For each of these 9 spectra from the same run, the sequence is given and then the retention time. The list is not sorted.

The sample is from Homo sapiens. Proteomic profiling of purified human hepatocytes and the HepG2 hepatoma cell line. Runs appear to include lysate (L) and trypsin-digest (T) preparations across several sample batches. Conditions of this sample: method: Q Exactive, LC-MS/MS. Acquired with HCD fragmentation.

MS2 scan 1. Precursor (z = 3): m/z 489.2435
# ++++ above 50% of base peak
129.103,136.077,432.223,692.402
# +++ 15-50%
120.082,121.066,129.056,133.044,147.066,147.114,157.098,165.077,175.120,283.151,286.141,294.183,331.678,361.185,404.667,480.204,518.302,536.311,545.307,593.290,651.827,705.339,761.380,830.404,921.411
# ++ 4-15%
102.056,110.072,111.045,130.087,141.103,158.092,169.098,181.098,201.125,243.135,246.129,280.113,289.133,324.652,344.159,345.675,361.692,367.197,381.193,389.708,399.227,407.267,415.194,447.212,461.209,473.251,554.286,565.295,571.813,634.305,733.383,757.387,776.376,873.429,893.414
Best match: YC(cam)RIPAC(cam)IAGER - confident, 99%
Marked peaks:
immonium E	102.056
immonium C(cam)	133.044
immonium Y	136.077
y1-NH3	158.092
y1	175.120
y3++	181.098
y3-NH3	344.159
b5++	345.675
y3	361.185
b6++	381.193
y4-NH3	415.194
y4	432.223
b7++	461.209
b3	480.204
y5	545.307
a4	565.295
y10++	571.813
b4	593.290
y11++	651.827
y6	705.339
a6	733.383
b6	761.380
y7	776.376
y8	873.429
a7	893.414
b7	921.411
RT (min): 60.8

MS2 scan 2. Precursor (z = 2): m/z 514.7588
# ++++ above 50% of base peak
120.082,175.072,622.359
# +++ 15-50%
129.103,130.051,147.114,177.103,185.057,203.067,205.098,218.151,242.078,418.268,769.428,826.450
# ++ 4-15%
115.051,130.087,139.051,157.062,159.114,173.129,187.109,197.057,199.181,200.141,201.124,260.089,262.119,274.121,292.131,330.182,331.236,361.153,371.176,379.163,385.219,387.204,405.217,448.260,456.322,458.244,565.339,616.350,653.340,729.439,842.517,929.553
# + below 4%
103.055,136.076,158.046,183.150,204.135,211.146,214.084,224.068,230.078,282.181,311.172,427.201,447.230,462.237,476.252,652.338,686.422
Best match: DSGFGFSLAK - confident, 99%
Marked peaks:
immonium F	120.082
y1-H2O	129.103
y1-NH3	130.087
y1	147.114
a2	175.072
internal GF-CO	177.103
b2-H2O	185.057
y2-H2O	200.141
y2-NH3	201.124
b2	203.067
internal GF	205.098
y2	218.151
b3-H2O	242.078
b3	260.089
internal GFG	262.119
internal SGF-H2O	274.121
internal SGF	292.131
y3	331.236
y7++	385.219
y8-NH3++	405.217
y4	418.268
y5	565.339
y6	622.359
y7	769.428
y8	826.450
RT (min): 111.1

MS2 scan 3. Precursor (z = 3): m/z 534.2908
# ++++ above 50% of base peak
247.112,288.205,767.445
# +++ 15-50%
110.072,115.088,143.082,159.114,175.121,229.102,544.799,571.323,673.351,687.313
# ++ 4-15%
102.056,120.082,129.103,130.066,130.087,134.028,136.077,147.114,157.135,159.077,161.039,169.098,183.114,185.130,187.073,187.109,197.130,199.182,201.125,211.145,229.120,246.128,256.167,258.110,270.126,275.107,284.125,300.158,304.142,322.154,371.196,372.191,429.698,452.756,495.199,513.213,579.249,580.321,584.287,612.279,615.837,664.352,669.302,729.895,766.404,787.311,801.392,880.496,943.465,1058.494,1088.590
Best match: AALDAAPSHPVPADLR - confident, 99%
Marked peaks:
immonium H	110.072
a2	115.088
b2	143.082
internal AL-CO	157.135
internal DA-CO	159.077
internal AP	169.098
y1	175.121
internal AL	185.130
internal DA	187.073
internal PV	197.130
internal LD-CO	201.125
internal LD	229.120
b3	256.167
internal DAA	258.110
internal PAD	284.125
y2	288.205
internal ALD	300.158
internal PSH-H2O	304.142
internal PSH	322.154
b4	371.196
y8++	452.756
y10++	544.799
y5	571.323
y11++	580.321
y12++	615.837
y13-H2O++	664.352
y13++	673.351
y14++	729.895
y7	767.445
y10	1088.590
RT (min): 76.3

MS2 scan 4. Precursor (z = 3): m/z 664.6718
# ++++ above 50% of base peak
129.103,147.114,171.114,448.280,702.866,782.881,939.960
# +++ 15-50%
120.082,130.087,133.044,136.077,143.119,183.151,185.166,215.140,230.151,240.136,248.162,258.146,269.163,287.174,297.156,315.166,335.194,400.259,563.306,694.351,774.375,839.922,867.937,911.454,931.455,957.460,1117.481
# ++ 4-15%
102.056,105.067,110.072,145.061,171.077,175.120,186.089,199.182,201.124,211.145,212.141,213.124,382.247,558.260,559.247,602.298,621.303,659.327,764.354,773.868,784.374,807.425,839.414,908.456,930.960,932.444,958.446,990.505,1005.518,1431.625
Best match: LGSGIC(cam)PNRETLMDLSTK - confident, 99%
Marked peaks:
immonium E	102.056
y1-H2O	129.103
y1-NH3	130.087
immonium C(cam)	133.044
a2	143.119
internal GS	145.061
y1	147.114
b2	171.114
internal LS	201.124
internal TL	215.140
a3	230.151
b3-H2O	240.136
y2	248.162
b3	258.146
a4	287.174
b4-H2O	297.156
b4	315.166
y3	335.194
y4	448.280
y5	563.306
y6	694.351
y12++	702.866
b14-NH3++	764.354
y13-H2O++	773.868
y13-NH3++	774.375
y13++	782.881
y7	807.425
y15++	867.937
y16++	911.454
y17-H2O++	930.960
y17-NH3++	931.455
y17++	939.960
RT (min): 106.5

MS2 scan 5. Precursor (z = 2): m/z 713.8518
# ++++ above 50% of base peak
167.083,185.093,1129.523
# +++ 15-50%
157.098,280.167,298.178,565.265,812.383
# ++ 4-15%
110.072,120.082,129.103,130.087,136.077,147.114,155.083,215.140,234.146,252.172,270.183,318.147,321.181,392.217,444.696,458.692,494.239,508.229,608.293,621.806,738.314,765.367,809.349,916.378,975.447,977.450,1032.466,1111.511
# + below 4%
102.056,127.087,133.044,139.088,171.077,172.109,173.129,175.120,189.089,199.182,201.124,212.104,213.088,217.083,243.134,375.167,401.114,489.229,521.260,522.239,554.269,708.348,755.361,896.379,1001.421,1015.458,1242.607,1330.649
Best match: PSIPGYGFSEASSK - confident, 99%
Marked peaks:
immonium E	102.056
immonium F	120.082
internal PG-CO	127.087
y1-H2O	129.103
y1-NH3	130.087
immonium Y	136.077
y1	147.114
internal PG	155.083
a2	157.098
b2-H2O	167.083
internal SI-CO	173.129
b2	185.093
internal SE-CO	189.089
internal SI	201.124
internal SE	217.083
y2	234.146
a3	270.183
b3-H2O	280.167
b3	298.178
internal PGY	318.147
y3	321.181
internal PGYG	375.167
y4	392.217
y10-NH3++	508.229
y5	521.260
internal PGYGF	522.239
y11++	565.265
y6	608.293
y12++	621.806
y7	755.361
y8	812.383
y9	975.447
y10	1032.466
y11-H2O	1111.511
y11	1129.523
y12	1242.607
RT (min): 89.5

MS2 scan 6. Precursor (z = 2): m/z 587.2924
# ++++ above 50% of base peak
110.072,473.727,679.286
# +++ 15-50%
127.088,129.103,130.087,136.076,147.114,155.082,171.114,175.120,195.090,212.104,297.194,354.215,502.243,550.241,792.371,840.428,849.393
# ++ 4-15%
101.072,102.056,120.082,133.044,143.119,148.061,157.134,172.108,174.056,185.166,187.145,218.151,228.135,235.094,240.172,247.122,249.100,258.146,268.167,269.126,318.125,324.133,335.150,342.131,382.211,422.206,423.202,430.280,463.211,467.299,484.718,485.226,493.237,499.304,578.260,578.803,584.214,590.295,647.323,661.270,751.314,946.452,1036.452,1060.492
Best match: LGGPGIESQC(cam)R - confident, 99%
Marked peaks:
immonium Q	101.072
immonium E	102.056
internal GP-CO	127.088
immonium C(cam)	133.044
a2	143.119
internal GP	155.082
b2	171.114
y1	175.120
internal GGP	212.104
b3	228.135
internal PGI	268.167
internal GGPG	269.126
y2-NH3	318.125
y2	335.150
a5	354.215
b5	382.211
y3	463.211
y8++	473.727
y9-H2O++	493.237
y9++	502.243
y4	550.241
y5-H2O	661.270
y5	679.286
y6	792.371
y7	849.393
y8	946.452
y10	1060.492
RT (min): 38.0

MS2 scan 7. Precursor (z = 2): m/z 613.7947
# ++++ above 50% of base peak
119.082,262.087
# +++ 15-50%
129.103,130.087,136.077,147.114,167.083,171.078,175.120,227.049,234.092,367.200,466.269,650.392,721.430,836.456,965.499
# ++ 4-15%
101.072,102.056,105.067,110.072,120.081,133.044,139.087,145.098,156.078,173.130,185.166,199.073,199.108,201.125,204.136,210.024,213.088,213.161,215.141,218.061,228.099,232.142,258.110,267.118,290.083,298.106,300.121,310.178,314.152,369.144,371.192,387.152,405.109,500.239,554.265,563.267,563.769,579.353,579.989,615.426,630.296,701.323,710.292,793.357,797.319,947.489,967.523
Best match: TC(cam)Q(deam)DAAIVGYK - confident, 99%
Marked peaks:
y1-H2O	129.103
y1-NH3	130.087
immonium C(cam)	133.044
immonium Y	136.077
y1	147.114
internal IV-CO	185.166
internal IV	213.161
a2	234.092
internal DAA	258.110
b2	262.087
internal C(cam)Q(deam)	290.083
y2	310.178
y3	367.200
internal DAAI	371.192
internal Q(deam)DAA	387.152
internal C(cam)Q(deam)D	405.109
y4	466.269
y10-H2O++	554.265
y10++	563.267
y10++ 13C	563.769
y5	579.353
y6	650.392
y7	721.430
y8	836.456
y9-H2O	947.489
y9	965.499
RT (min): 59.1

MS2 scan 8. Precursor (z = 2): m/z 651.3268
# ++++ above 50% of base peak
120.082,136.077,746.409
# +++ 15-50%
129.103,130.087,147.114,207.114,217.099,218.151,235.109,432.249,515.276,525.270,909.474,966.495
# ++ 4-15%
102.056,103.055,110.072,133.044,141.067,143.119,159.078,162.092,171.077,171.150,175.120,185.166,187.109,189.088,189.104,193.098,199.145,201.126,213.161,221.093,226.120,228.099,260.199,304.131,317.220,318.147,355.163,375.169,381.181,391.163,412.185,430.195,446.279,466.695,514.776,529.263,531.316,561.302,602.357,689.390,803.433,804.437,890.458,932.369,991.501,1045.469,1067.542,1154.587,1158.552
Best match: FSTGYGSAVN(deam)VAK - confident, 99%
Marked peaks:
immonium F	120.082
y1-H2O	129.103
y1-NH3	130.087
immonium Y	136.077
internal TG-H2O	141.067
y1	147.114
internal TG	159.078
internal ST-H2O	171.077
internal ST	189.088
internal GY-CO	193.098
y2-NH3	201.126
a2	207.114
b2-H2O	217.099
y2	218.151
internal GY	221.093
b2	235.109
y3	317.220
b3-H2O	318.147
b4-H2O	375.169
y4	432.249
y11-H2O++	525.270
y5	531.316
y6	602.357
y7	689.390
y8	746.409
y9	909.474
y10	966.495
y11	1067.542
RT (min): 74.4

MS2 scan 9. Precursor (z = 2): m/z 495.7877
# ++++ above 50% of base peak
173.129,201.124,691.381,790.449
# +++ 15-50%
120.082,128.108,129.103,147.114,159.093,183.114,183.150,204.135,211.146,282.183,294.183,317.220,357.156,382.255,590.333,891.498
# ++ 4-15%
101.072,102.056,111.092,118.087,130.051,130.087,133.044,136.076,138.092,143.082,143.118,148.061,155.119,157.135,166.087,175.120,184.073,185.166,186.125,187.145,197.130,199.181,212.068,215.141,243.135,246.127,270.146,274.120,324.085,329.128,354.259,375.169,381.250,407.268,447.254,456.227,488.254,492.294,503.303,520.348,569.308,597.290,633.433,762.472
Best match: VTVTSWLGK - confident, 99%
Marked peaks:
y1-H2O	129.103
y1-NH3	130.087
y1	147.114
immonium W	159.093
a2	173.129
b2-H2O	183.114
y2-H2O	186.125
b2	201.124
y2	204.135
internal SW-CO	246.127
internal SW	274.120
b3-H2O	282.183
y3	317.220
internal TSW-H2O	357.156
internal TSW	375.169
internal TSWL	488.254
y4	503.303
y5	590.333
y6	691.381
y7	790.449
y8	891.498
RT (min): 101.1